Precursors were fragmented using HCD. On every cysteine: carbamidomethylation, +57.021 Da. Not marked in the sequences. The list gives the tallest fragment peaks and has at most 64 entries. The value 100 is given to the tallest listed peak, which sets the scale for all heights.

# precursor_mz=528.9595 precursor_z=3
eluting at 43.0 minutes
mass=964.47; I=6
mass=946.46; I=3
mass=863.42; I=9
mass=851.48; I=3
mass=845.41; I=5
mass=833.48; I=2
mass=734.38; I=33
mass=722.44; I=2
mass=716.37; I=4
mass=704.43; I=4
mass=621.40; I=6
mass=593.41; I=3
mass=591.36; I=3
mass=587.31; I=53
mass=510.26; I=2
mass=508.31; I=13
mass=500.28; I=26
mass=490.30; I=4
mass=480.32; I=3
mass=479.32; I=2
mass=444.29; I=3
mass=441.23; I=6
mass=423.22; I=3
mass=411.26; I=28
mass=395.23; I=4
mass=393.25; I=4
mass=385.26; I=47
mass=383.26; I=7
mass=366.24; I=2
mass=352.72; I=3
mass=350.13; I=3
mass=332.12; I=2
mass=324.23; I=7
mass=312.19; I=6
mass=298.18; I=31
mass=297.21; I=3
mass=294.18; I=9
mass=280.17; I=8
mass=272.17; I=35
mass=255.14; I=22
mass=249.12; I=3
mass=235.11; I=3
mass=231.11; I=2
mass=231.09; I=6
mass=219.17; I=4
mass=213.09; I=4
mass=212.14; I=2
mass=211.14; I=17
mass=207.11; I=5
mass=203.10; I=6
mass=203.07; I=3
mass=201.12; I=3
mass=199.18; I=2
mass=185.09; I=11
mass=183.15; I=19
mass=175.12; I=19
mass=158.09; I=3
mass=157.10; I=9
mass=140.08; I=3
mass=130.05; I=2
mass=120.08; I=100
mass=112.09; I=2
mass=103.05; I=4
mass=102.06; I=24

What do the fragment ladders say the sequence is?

The 3+ precursor ion, m/z 528.9595, has neutral mass 1583.857 Da.

Reading from the C-terminal end, the y series starts at water plus a proton (19.018):
y1 175.12: +156.10 = R
y2 272.17: +97.05 = P
y3 385.26: +113.09 = L/I
y4 500.28: +115.02 = D
y5 587.31: +87.03 = S
y6 734.38: +147.07 = F
y7 863.42: +129.04 = E
y8 964.47: +101.05 = T
Mass difference, last y ion to MH+: 620.39 = an unread stretch

b ladder (N-terminus first), start = proton (1.007):
b2 185.09: +184.08 = a gap (could be P + S, in either order)
b3 298.18: +113.09 = L/I
b4 411.26: +113.08 = L/I
b5 508.31: +97.05 = P
b6 621.40: +113.09 = L/I
b7 722.44: +101.04 = T
b8 851.48: +129.04 = E

Partial sequence: [gap 184.08]LLPLTEFSDLPR. L is written for L/I.

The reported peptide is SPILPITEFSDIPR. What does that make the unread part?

SP weighs 184.085, for the gap of 184.08.
Its calculated mass is 1583.856 Da, and the precursor gives 1583.857.

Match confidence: very strong
Annotated peaks:
imm. E	102.06
imm. R-NH3	112.09
imm. F	120.08
a2	157.10
y1-NH3	158.09
y1	175.12
internal PI-CO	183.15
b2	185.09
internal SD	203.07
internal FS-CO	207.11
internal PI	211.14
internal FS	235.11
y2-NH3	255.14
y2	272.17
b3-H2O	280.17
internal PIT-H2O	294.18
b3	298.18
internal PIT	312.19
internal PIL	324.23
internal FSD-H2O	332.12
internal FSD	350.13
a4	383.26
y3	385.26
b4-H2O	393.25
b4	411.26
internal PITE	441.23
a5	480.32
b5-H2O	490.30
y4	500.28
b5	508.31
y5	587.31
a6	593.41
b6	621.40
b7-H2O	704.43
y6-H2O	716.37
b7	722.44
y6	734.38
b8-H2O	833.48
y7-H2O	845.41
b8	851.48
y7	863.42
y8-H2O	946.46
y8	964.47